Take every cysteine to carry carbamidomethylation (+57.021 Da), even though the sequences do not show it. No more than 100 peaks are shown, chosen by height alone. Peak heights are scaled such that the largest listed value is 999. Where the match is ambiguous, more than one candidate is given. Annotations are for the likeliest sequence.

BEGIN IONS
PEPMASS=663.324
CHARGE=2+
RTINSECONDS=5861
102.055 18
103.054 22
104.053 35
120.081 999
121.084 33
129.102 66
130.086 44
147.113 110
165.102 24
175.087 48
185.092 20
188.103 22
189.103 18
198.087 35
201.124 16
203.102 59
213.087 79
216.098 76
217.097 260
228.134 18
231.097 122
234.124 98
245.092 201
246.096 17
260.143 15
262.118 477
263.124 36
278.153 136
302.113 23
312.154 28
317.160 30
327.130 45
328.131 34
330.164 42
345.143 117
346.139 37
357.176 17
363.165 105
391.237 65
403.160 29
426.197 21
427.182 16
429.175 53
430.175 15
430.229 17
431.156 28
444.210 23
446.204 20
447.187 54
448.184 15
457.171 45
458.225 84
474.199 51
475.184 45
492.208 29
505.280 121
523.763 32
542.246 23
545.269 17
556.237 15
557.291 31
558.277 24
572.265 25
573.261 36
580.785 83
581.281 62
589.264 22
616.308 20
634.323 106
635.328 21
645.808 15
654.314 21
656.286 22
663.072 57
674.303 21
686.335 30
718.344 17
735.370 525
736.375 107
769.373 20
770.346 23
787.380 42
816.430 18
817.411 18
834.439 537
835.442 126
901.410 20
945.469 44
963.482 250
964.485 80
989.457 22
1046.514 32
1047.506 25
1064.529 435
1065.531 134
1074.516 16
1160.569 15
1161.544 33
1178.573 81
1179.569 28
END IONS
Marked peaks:
147.113: y1
278.153: y2
391.237: y3
505.280: y4
634.323: y5
735.370: y6
834.439: y7
963.482: y8
1064.529: y9
1178.573: y10
262.118: b2
363.165: b3
492.208: b4
129.102: y1-H2O
130.086: y1-NH3
260.143: y2-H2O
616.308: y5-H2O
718.344: y6-NH3
816.430: y7-H2O
817.411: y7-NH3
945.469: y8-H2O
1046.514: y9-H2O
523.763: y9-H2O^2+
1160.569: y10-H2O
580.785: y10-H2O^2+
245.092: b2-NH3
346.139: b3-NH3
474.199: b4-H2O
475.184: b4-NH3
573.261: b5-H2O
234.124: a2
654.314: precursor-H2O^2+
188.103: int NT-CO
198.087: int NT-H2O
201.124: int VT
203.102: int TE-CO
213.087: int TE-H2O
216.098: int NT
228.134: int NL
231.097: int TE
312.154: int TEV-H2O
327.130: int NTE-H2O
330.164: int TEV
345.143: int NTE
357.176: int ENL
444.210: int NTEV
458.225: int TENL
102.055: imm(E)
104.053: imm(M)
120.081: imm(F)
121.084: imm(F) iso1
246.096: b2-NH3 iso1
263.124: b2 iso1
581.281: y10-H2O^2+ iso1
635.328: y5 iso1
736.375: y6 iso1
835.442: y7 iso1
964.485: y8 iso1
1065.531: y9 iso1
1179.569: y10 iso1
ID: FNTEVTENLMK, 0.99
PTMs: none
Formula: C57H92N14O20S
Monoisotopic mass: 1324.6333 Da
Matched intensity: 83%
Bond coverage: 10 of 10
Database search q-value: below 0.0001
Protein's organism: Staphylococcus aureus
Neutral mass: 1324.633 Da
Order not shown by the fragments: none

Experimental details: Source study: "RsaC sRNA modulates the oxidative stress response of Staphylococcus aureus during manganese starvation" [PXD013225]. Derived from Staphylococcus aureus. The study examines how the atypical small RNA RsaC of Staphylococcus aureus controls the oxidative stress response, manganese import and nutritional immunity. Label-free proteomics compared cytoplasmic proteins of tested strains grown for 6 h in BHI or in manganese-depleted (chelex-treated) BHI with or without added MnCl2. The sample: material: cytoplasmic proteins; method: label-free nanoLC-MS/MS. Proteins were cut into peptides with trypsin.